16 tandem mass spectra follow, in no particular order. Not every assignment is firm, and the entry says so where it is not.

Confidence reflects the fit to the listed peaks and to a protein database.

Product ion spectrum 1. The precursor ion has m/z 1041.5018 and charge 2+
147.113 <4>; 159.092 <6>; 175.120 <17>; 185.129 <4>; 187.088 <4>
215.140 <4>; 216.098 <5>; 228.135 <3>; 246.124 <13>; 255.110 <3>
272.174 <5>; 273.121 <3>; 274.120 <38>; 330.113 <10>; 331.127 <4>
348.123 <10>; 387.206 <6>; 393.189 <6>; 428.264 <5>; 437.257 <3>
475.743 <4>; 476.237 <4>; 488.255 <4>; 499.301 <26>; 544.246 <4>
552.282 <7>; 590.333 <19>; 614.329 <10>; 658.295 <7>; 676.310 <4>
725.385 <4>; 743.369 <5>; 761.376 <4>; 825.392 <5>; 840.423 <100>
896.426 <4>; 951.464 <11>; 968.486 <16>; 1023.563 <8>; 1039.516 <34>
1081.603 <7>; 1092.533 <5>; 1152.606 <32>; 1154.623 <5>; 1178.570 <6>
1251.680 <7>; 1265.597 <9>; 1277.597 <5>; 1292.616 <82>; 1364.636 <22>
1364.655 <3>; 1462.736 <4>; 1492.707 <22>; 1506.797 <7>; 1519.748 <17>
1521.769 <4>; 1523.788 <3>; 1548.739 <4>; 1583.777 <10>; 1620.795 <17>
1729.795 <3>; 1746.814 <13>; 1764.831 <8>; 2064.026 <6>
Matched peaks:
175.120  y1
437.257  y3
552.282  y4
825.392  y7
896.426  y8
1292.616  y12
1462.736  y14
1519.748  y15
1620.795  y16
348.123  b3
676.310  b7
330.113  b3-18
544.246  b5-18
658.295  b7-18
725.385  b8-64
216.098  TGG internal
228.135  GGL internal
Likeliest peptide: EAM(+15.99)ITGGLPGLEASADDVYR at M+1
Probability correct: 99%
Could also be: none
Formula: C88H141N23O33S
Monoisotopic mass: 2079.9783 Da
Share of listed intensity explained: 28%
Measured neutral mass: 2080.989 Da (M+1 peak)

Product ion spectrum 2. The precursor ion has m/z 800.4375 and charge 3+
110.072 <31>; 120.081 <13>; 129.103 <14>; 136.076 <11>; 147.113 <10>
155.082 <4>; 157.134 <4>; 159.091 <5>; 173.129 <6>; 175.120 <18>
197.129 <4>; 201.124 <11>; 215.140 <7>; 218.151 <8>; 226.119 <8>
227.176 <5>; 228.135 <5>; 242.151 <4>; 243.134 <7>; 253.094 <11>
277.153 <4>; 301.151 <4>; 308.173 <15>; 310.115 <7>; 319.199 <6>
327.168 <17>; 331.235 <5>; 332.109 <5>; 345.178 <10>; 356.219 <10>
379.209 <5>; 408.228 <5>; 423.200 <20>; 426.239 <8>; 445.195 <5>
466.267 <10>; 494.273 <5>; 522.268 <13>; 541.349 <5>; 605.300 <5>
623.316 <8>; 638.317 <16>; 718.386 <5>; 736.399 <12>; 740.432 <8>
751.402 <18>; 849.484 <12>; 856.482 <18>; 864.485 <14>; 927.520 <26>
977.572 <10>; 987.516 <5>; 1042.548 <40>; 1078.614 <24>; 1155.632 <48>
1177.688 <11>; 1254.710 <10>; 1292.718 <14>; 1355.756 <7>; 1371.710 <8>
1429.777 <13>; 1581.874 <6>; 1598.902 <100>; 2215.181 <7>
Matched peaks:
175.120  y1
379.209  y3
856.482  y8
927.520  y9
1042.548  y10
1155.632  y11
1254.710  y12
1355.756  y13
308.173  GHL internal
345.178  GSVT internal
110.072  H immonium
120.081  F immonium
Likeliest peptide: AADDLGVRGSVTVLDAGGHLLGFR at M+3
Probability correct: 90%
Could also be: none
Formula: C104H170N32O33
Monoisotopic mass: 2395.2608 Da
Share of listed intensity explained: 30%
Measured neutral mass: 2398.291 Da (M+3 peak)

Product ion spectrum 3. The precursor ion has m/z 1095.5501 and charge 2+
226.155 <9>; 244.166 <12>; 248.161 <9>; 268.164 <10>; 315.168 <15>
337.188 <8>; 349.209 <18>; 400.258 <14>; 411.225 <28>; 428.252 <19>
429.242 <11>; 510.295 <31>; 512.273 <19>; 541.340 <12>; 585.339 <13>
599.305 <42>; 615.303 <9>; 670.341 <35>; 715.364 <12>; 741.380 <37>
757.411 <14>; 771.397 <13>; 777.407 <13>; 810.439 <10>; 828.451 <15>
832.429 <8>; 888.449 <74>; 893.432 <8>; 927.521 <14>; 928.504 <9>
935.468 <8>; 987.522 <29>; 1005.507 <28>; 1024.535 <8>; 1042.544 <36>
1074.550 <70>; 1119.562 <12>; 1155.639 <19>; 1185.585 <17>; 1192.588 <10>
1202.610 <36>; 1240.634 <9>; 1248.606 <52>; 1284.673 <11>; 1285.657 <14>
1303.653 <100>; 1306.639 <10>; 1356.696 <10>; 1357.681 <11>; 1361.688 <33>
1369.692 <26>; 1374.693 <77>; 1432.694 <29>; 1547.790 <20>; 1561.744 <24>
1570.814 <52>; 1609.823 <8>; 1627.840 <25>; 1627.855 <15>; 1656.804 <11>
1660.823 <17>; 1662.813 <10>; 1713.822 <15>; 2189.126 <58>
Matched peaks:
244.166  y2
777.407  y6
1005.507  y8
1119.562  y9
1432.694  y13
1561.744  y14
1660.823  y15
987.522  y18(2+)
429.242  b4
226.155  y2-18
615.303  y10-18(2+)
1357.681  y12-18
411.225  b4-18
510.295  b5-18
Likeliest peptide: DVITVVEGAGQNLDC(+57.02)IM(+15.99)LPK at M+2
Probability correct: 90%
Could also be: none
Formula: C93H158N24O32S2
Monoisotopic mass: 2187.0915 Da
Share of listed intensity explained: 18%
Measured neutral mass: 2189.086 Da (M+2 peak)

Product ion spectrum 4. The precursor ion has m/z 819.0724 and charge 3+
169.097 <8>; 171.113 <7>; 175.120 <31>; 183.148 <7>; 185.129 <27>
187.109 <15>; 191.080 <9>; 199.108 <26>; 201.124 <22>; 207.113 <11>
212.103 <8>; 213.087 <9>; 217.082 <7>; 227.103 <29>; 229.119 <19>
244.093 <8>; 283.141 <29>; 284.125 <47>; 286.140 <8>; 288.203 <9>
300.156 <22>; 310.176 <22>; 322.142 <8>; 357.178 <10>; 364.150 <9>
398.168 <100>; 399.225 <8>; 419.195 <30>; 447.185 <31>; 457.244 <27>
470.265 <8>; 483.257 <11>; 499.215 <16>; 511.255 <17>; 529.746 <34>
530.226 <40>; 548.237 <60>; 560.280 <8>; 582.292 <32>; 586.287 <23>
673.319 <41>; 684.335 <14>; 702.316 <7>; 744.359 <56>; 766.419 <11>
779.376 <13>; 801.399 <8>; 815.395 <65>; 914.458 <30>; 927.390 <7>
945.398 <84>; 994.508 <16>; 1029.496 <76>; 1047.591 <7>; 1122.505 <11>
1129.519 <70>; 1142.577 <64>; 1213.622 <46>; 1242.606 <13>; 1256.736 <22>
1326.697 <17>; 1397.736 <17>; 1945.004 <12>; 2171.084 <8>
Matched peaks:
310.176  y2
457.244  y3
586.287  y4
673.319  y5
744.359  y6
815.395  y7
914.458  y8
1029.496  y9
1142.577  y10
1213.622  y11
1326.697  y12
1397.736  y13
227.103  b2
284.125  b3
447.185  b4
548.237  b5
702.316  b7
945.398  b9
1129.519  b11
1242.606  b12
530.226  b5-18
927.390  b9-18
199.108  a2
419.195  a4
171.113  VA internal
185.129  IA internal
201.124  DI-28 internal
217.082  SE internal
229.119  DI internal
244.093  QD internal
283.141  PGQ internal
286.140  DVA internal
300.156  DIA internal
322.142  GYT internal
357.178  QDI internal
364.150  SEF internal
398.168  PGQD internal
399.225  ALDV internal
511.255  PGQDI internal
582.292  PGQDIA internal
Likeliest peptide: (+26.02)-EAGYTPGQDIALALDVAASEFYK
Probability correct: 90%
Could also be: none
Monoisotopic mass: 2454.1955 Da
Precursor error: -0.0 ppm
Share of listed intensity explained: 81%
Measured neutral mass: 2454.195 Da

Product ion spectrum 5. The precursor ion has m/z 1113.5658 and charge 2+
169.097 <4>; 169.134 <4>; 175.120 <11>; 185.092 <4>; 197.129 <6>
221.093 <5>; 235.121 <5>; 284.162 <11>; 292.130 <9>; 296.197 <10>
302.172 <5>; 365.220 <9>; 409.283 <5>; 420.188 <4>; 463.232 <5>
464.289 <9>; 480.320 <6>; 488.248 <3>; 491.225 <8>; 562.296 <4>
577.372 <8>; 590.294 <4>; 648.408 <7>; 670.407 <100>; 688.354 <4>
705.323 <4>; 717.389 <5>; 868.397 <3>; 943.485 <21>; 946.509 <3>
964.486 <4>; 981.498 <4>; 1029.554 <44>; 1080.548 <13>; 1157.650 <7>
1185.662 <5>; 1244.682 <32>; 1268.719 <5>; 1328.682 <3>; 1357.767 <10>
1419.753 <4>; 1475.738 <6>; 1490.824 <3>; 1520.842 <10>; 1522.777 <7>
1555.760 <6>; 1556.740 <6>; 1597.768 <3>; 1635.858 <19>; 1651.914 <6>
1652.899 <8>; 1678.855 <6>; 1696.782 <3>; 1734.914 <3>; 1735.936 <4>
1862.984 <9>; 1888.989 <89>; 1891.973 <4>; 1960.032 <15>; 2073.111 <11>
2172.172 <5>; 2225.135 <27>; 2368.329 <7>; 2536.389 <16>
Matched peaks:
175.120  y1
670.407  y5
1029.554  y8
1157.650  y9
1244.682  y10
1357.767  y11
1520.842  y12
1635.858  y13
1734.914  y14
1862.984  y16
221.093  b2
292.130  b3
420.188  b5
491.225  b6
590.294  b7
705.323  b8
1555.760  b15
463.232  a6
562.296  a7
2225.135  precursor
Likeliest peptide: GYAAGAVDYISKPFDPWVLR at M+1
Probability correct: 90%
Could also be: none
Formula: C106H153N25O28
Monoisotopic mass: 2224.1317 Da
Share of listed intensity explained: 46%
Measured neutral mass: 2225.117 Da (M+1 peak)

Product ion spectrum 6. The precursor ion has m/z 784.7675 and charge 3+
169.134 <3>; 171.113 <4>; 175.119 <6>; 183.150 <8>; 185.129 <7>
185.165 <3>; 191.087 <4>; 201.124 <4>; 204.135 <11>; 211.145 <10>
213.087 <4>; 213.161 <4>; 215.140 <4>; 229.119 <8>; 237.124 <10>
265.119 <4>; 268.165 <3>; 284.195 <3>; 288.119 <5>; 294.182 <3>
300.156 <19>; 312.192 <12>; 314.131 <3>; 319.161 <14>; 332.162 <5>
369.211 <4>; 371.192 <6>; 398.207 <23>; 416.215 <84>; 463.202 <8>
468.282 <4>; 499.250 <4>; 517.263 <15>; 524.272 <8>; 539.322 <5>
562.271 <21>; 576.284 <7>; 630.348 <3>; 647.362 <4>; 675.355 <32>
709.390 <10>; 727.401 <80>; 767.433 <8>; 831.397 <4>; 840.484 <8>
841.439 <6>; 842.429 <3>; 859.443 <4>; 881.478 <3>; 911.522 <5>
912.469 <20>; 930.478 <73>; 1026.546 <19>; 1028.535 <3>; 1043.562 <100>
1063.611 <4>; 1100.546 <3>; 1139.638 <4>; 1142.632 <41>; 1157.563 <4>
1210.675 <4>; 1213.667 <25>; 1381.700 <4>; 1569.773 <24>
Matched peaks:
204.135  y2
319.161  y3
416.215  y4
517.263  y5
630.348  y6
727.401  y7
840.484  y8
911.522  y9
1026.546  y10
1139.638  y11
1210.675  y12
211.145  b2
576.284  b5
675.355  b6
859.443  b8
930.478  b9
1043.562  b10
1142.632  b11
1213.667  b12
398.207  y4-18
499.250  y5-18
709.390  y7-18
912.469  b9-18
183.150  a2
647.362  a6
171.113  VA internal
185.129  AL internal
185.165  LV-28 internal
201.124  LD-28 internal
213.087  PN(+0.98) internal
213.161  LV internal
215.140  LT internal
229.119  LD internal
284.195  ALV internal
294.182  PLT-18 internal
300.156  ALD internal
312.192  PLT internal
332.162  PAY internal
371.192  ALDA internal
463.202  PAYM internal
468.282  PSALV internal
524.272  PLTPN(+0.98) internal
539.322  PSALVA internal
562.271  PAYMV internal
Likeliest peptide: LPAYMVPSALVALDALPLTPN(+0.98)GK
Probability correct: 85%
Could also be: none
Formula: C109H178N24O31S
Monoisotopic mass: 2351.2811 Da
Precursor error: -0.2 ppm
Share of listed intensity explained: 87%
Measured neutral mass: 2351.281 Da

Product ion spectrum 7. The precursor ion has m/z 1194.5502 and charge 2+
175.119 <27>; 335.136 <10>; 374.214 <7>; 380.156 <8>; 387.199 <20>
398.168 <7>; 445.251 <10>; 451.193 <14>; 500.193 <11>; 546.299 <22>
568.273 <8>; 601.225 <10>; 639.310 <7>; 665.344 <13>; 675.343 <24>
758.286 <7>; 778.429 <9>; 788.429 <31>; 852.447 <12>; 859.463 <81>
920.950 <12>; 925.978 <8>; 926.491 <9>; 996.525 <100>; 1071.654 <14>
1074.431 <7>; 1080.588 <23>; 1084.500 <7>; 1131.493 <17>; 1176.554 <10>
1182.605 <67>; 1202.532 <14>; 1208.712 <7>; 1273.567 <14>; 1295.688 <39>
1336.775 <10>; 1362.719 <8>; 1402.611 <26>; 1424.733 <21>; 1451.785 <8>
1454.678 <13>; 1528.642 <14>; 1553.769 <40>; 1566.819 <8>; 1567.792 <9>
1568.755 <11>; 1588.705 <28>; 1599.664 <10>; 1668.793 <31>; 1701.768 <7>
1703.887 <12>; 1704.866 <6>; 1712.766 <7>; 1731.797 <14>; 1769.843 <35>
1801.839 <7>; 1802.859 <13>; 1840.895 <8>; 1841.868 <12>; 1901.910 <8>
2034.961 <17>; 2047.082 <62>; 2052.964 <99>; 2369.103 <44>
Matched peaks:
175.119  y1
374.214  y3
445.251  y4
546.299  y5
675.343  y6
788.429  y7
859.463  y8
996.525  y9
1182.605  y10
1295.688  y11
1424.733  y12
1553.769  y13
1668.793  y14
1769.843  y15
1840.895  y16
920.950  y16(2+)
2052.964  y18
335.136  b3
1528.642  b13
1599.664  b14
1712.766  b15
2034.961  y18-18
601.225  b6-17
398.168  NPDA internal
Likeliest peptide: YGNPDATDEELWHALETAQAR at M+1
Probability correct: 99%
Could also be: none
Formula: C103H151N29O37
Monoisotopic mass: 2386.0826 Da
Share of listed intensity explained: 57%
Measured neutral mass: 2387.086 Da (M+1 peak)

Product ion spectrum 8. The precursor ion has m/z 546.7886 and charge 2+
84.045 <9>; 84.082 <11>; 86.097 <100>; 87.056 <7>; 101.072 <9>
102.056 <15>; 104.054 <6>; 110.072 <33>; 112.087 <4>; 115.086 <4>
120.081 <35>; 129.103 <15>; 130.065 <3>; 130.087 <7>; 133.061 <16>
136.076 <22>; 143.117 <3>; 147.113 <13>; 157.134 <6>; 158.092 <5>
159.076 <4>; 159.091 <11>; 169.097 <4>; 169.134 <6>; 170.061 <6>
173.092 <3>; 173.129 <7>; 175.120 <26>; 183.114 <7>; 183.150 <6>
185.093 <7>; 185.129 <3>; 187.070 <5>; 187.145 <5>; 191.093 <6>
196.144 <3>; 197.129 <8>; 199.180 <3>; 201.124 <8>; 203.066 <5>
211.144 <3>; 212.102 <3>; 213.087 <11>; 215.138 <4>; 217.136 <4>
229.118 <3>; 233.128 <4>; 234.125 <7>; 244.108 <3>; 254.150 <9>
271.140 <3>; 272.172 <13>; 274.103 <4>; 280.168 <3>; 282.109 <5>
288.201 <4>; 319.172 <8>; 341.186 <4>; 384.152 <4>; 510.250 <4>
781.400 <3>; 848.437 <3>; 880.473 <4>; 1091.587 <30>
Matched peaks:
147.113  y1
510.250  y4
781.400  y7
880.473  y8
213.087  b2
129.103  y1-18
130.087  y1-17
185.093  a2
84.082  K-17 immonium
86.097  L/I immonium
120.081  F immonium
Likeliest peptide: PDVTGLTFDK
Probability correct: 35%
Could also be: none
Measured neutral mass: 1091.563 Da

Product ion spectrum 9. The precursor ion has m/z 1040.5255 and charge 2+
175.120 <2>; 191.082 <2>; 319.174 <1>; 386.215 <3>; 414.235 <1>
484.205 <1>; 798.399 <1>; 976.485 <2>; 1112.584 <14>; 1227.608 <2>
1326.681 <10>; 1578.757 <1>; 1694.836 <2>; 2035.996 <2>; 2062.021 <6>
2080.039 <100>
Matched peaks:
175.120  y1
386.215  y3
1112.584  y10
1227.608  y11
1326.681  y12
798.399  y15(2+)
414.235  b4
1694.836  b17
1578.757  y15-17
2080.039  precursor
484.205  PGDVN(+0.98) internal
Likeliest peptide: TIQAAPGDVN(+0.98)SSRPVAEPNR
Probability correct: 90%
Could also be: none
Formula: C86H142N28O32
Monoisotopic mass: 2079.0345 Da
Precursor error: +0.9 ppm
Share of listed intensity explained: 91%
Measured neutral mass: 2079.036 Da

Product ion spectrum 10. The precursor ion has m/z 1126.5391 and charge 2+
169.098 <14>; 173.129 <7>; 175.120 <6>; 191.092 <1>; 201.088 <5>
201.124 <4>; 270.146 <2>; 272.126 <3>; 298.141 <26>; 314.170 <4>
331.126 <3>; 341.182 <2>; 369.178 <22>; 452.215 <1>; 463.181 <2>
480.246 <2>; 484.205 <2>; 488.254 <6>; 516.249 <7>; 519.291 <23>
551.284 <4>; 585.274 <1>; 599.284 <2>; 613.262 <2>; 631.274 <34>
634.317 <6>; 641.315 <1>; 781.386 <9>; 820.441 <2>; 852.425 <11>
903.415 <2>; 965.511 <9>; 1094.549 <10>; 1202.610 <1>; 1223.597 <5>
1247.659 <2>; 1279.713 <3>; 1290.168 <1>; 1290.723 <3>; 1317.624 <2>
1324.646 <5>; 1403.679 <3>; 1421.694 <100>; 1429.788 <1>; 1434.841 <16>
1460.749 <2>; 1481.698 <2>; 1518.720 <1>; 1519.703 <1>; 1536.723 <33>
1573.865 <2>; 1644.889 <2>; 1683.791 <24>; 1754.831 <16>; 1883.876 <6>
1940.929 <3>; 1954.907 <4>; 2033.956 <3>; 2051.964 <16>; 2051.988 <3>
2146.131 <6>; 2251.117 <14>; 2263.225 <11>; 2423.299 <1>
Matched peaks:
175.120  y1
519.291  y5
634.317  y6
781.386  y7
852.425  y8
965.511  y9
1094.549  y10
1223.597  y11
1324.646  y12
1421.694  y13
1536.723  y14
1683.791  y15
1754.831  y16
1883.876  y17
1954.907  y18
2051.964  y19
201.124  b2
1403.679  y13-18
1518.720  y14-18
1519.703  y14-17
2033.956  y19-18
480.246  b5-18
551.284  b6-18
173.129  a2
169.098  PA internal
201.088  AE internal
272.126  AEA internal
298.141  PAE internal
314.170  ELA internal
369.178  PAEA internal
463.181  EAFD internal
516.249  PAEAF internal
631.274  PAEAFD internal
641.315  PTEELA internal
Likeliest peptide: TVPAEAFDPTEELAFDGSSIR
Probability correct: 99%
Could also be: none
Formula: C99H150N24O36
Monoisotopic mass: 2251.0645 Da
Precursor error: -0.4 ppm
Share of listed intensity explained: 81%
Measured neutral mass: 2251.064 Da

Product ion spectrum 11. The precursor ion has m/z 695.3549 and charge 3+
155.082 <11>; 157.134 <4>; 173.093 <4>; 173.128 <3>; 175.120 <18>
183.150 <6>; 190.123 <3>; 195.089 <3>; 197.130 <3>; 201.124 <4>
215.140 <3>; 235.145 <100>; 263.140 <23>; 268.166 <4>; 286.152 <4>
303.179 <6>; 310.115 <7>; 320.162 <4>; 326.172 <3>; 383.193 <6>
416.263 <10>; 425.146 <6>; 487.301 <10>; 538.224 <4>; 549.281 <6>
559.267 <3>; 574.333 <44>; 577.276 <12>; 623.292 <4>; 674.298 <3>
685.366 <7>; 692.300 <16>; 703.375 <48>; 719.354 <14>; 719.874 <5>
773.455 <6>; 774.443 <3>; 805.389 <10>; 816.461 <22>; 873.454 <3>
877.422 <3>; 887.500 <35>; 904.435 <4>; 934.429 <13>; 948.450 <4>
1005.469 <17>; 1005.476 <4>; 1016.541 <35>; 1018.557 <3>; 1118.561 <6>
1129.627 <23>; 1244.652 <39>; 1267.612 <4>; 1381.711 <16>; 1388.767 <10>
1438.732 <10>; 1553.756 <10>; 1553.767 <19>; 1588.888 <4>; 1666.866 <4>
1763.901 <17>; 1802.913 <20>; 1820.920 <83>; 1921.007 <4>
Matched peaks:
175.120  y1
303.179  y2
416.263  y3
487.301  y4
574.333  y5
703.375  y6
816.461  y7
887.500  y8
1016.541  y9
1129.627  y10
1244.652  y11
1381.711  y12
1438.732  y13
719.874  y13(2+)
1553.756  y14
1763.901  y16
1820.920  y17
263.140  b2
320.162  b3
286.152  y2-17
685.366  y6-18
873.454  y16-18(2+)
1802.913  y17-18
235.145  a2
155.082  GP internal
195.089  GH internal
268.166  GPI internal
310.115  DGH internal
326.172  PID internal
383.193  GPID internal
425.146  DGHD internal
Likeliest peptide: YVGPIDGHDIEALESALQR at M+1
Probability correct: 99%
Could also be: none
Formula: C91H143N25O31
Monoisotopic mass: 2082.0382 Da
Share of listed intensity explained: 75%
Measured neutral mass: 2083.043 Da (M+1 peak)

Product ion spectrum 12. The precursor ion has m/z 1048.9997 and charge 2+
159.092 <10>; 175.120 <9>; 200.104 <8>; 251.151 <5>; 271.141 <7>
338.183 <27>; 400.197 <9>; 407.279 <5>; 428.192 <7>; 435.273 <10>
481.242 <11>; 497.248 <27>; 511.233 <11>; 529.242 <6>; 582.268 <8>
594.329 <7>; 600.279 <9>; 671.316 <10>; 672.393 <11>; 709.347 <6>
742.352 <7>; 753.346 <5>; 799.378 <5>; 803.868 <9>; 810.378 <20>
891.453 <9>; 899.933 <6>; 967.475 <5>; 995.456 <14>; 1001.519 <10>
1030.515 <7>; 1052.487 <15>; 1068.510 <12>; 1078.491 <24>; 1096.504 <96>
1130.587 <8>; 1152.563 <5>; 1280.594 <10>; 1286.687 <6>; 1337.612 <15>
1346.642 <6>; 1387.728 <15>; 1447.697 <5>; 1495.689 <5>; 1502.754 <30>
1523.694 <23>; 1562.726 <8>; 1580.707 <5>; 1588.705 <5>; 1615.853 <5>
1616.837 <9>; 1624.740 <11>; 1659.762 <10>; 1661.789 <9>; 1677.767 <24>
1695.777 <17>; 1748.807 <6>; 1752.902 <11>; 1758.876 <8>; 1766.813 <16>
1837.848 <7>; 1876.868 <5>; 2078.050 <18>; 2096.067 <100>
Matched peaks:
497.248  b4
810.378  b7
995.456  b9
1096.504  b10
1280.594  b12
1337.612  b13
1523.694  b14
1624.740  b15
1695.777  b16
1766.813  b17
1837.848  b18
1078.491  b10-18
753.346  b14-18(2+)
803.868  b15-18(2+)
1677.767  b16-18
1748.807  b17-18
1876.868  b19-18
1068.510  a10
1495.689  a14
200.104  AAG internal
271.141  AAAG internal
428.192  PSGW internal
529.242  PSGWT internal
600.279  PSGWTA internal
159.092  W immonium
Likeliest peptide: RPQDPTDNATPSGWTAAAGAL
Probability correct: 99%
Could also be: none
Formula: C89H137N27O32
Monoisotopic mass: 2095.9923 Da
Precursor error: -3.6 ppm
Share of listed intensity explained: 46%
Measured neutral mass: 2095.985 Da

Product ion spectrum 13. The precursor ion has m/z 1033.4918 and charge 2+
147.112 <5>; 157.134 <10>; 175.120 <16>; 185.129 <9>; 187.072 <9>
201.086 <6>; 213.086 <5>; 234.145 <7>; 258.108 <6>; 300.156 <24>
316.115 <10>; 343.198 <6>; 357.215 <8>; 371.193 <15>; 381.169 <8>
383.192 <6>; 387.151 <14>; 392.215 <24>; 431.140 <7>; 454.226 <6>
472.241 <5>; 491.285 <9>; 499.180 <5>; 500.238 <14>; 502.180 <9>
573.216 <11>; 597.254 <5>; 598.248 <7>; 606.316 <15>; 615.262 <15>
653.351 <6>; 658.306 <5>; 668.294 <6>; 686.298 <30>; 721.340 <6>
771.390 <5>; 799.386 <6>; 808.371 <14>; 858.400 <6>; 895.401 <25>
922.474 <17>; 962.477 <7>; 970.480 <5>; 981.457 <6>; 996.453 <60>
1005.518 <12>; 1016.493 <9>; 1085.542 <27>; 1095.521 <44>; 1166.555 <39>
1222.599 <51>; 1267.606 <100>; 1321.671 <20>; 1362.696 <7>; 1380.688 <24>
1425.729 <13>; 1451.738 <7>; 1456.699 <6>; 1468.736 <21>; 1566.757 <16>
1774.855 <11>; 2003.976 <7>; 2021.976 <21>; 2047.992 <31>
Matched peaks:
147.112  y1
234.145  y2
392.215  y4
491.285  y5
606.316  y6
721.340  y7
808.371  y8
895.401  y9
996.453  y10
1095.521  y11
1166.555  y12
1267.606  y13
1380.688  y14
1451.738  y15
1566.757  y16
185.129  b2
300.156  b3
371.193  b4
500.238  b5
615.262  b6
686.298  b7
799.386  b8
597.254  b6-18
668.294  b7-18
157.134  a2
343.198  a4
472.241  a5
658.306  a7
771.390  a8
187.072  DA internal
201.086  AE internal
316.115  DAE internal
357.215  AITA internal
387.151  AEDA internal
431.140  DAED internal
Likeliest peptide: ALDAEDAITAVTSSDDVSASK
Probability correct: 99%
Could also be: none
Formula: C84H140N22O38
Monoisotopic mass: 2064.9699 Da
Precursor error: -0.4 ppm
Share of listed intensity explained: 63%
Measured neutral mass: 2064.969 Da

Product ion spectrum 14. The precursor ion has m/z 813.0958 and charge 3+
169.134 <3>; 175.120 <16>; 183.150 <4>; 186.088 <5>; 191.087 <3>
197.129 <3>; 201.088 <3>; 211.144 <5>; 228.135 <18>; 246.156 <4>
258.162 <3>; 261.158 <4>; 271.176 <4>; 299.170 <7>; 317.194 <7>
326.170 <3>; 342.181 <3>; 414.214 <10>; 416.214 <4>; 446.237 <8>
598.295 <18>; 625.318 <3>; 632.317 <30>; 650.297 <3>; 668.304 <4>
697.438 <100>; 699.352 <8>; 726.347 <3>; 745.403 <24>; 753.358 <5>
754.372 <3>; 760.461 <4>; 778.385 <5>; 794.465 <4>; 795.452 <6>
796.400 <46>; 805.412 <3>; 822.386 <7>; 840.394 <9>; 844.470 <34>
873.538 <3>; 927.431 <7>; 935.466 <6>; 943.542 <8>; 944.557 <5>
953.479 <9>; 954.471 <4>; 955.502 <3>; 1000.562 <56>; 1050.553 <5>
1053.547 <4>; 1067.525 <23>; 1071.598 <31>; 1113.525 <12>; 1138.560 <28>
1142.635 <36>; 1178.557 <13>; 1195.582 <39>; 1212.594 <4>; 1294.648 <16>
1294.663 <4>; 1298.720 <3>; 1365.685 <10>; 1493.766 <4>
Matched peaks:
175.120  y1
246.156  y2
317.194  y3
446.237  y4
632.317  y5
745.403  y6
844.470  y7
943.542  y8
1000.562  y9
1071.598  y10
1142.635  y11
1298.720  y13
211.144  b2
342.181  b3
753.358  b8
840.394  b9
953.479  b10
1067.525  b11
1138.560  b12
1195.582  b13
1294.648  b14
1365.685  b15
822.386  b9-18
935.466  b10-18
1178.557  b13-17
183.150  a2
186.088  NA internal
201.088  AE internal
228.135  LN internal
299.170  LNA internal
Likeliest peptide: IPMPGGAESLNAGVAAGVVLWEAAR at M+1
Probability correct: 98%
Could also be: none
Formula: C108H174N30O32S
Monoisotopic mass: 2435.2631 Da
Share of listed intensity explained: 61%
Measured neutral mass: 2436.266 Da (M+1 peak)

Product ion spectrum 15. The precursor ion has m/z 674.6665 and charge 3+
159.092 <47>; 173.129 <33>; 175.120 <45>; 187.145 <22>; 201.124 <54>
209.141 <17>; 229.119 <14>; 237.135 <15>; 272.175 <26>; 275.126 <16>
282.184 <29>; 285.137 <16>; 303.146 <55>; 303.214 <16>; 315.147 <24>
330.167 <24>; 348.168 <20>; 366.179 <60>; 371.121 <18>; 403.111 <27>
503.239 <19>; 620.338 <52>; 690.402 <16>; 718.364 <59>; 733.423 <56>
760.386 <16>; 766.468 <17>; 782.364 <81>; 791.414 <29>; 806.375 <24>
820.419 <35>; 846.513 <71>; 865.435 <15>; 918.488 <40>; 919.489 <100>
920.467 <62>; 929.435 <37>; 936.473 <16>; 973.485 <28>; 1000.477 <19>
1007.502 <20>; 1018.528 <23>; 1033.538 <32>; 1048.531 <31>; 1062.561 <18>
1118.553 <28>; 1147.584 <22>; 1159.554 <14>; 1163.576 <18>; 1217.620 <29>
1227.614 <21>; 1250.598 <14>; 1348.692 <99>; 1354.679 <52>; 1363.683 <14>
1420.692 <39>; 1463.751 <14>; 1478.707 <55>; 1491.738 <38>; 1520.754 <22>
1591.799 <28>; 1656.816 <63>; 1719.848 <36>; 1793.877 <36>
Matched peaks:
303.146  y2
1420.692  y11
760.386  y12(2+)
1656.816  y13
1793.877  y14
229.119  b2
366.179  b3
503.239  b4
1478.707  b12
1591.799  b13
1719.848  b14
285.137  y2-18
348.168  b3-18
201.124  a2
Likeliest peptide: DIHHVSEFDRLEIQHF
Probability correct: 90%
Could also be: none
Formula: C91H132N26O27
Monoisotopic mass: 2020.9755 Da
Precursor error: +1.1 ppm
Share of listed intensity explained: 24%
Measured neutral mass: 2020.978 Da

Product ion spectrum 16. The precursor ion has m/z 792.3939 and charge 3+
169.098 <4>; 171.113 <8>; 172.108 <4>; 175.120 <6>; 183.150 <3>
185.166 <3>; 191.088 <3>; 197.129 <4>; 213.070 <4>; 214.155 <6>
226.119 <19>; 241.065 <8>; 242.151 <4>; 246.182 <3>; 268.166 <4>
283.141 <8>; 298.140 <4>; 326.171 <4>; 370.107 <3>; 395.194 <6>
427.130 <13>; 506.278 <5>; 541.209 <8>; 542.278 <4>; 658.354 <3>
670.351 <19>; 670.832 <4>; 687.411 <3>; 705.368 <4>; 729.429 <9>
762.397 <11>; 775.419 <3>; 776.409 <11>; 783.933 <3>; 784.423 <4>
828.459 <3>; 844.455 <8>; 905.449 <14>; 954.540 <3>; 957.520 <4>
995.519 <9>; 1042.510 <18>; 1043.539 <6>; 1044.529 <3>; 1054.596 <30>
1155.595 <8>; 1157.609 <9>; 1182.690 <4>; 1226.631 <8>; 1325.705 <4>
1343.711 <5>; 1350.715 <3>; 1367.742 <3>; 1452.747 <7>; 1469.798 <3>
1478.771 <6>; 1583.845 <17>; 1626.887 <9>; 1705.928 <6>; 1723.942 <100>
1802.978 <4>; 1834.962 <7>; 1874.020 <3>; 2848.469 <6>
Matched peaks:
246.182  y2
729.429  y8
844.455  y9
1054.596  y11
1182.690  y12
1626.887  y16
1723.942  y17
241.065  b2
370.107  b3
427.130  b4
1705.928  y17-18
1834.962  y18-17
213.070  a2
242.151  GLA internal
283.141  GPQ internal
298.140  PAE internal
326.171  PID internal
395.194  PPAE internal
Likeliest peptide: C(+39.99)PEGPQPPAEFKPIDGGGLAQVK
Probability correct: 75%
Could also be: none
Measured neutral mass: 2374.160 Da

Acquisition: Derived from Streptomyces rimosus subsp. rimosus. Proteins were subjected to digestion with trypsin. Instrument of acquisition: Q Exactive HF. Note that fragments of known charge are reported as if singly charged.